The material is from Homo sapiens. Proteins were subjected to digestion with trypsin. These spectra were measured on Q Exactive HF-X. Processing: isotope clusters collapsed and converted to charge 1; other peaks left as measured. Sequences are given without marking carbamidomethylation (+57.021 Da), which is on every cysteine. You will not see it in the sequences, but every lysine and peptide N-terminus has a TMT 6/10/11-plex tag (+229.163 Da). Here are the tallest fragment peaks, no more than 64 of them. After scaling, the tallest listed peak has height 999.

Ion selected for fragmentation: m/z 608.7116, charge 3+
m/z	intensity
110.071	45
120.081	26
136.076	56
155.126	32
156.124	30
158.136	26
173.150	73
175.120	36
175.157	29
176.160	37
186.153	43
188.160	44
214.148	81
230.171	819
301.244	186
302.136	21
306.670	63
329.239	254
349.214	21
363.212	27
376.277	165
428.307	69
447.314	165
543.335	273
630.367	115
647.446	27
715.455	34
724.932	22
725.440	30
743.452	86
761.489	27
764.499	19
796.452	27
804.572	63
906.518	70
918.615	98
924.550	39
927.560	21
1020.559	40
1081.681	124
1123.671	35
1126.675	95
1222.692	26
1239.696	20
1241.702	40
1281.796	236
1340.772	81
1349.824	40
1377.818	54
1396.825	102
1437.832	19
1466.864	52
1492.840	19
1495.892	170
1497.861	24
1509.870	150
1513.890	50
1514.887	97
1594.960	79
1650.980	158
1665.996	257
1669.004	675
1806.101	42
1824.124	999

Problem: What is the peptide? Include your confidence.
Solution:
1. VVDSLYNKAK: 99%

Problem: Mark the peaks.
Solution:
immonium Y 136.076
whole tag 230.171
a1 301.244
int(VDS) 302.136
b1 329.239
y1 376.277
b2 428.307
y2 447.314
b3 543.335
b4 630.367
a5 715.455
b9 2+ 724.932
b5-H2O 725.440
b5 743.452
y3 804.572
b6 906.518
y4 918.615
b7 1020.559
y5 1081.681
y7 1281.796
a8 1349.824
b8 1377.818
y8 1396.825
y9 1495.892
parent 1824.124

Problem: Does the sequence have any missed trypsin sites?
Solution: Yes, 1: after K8.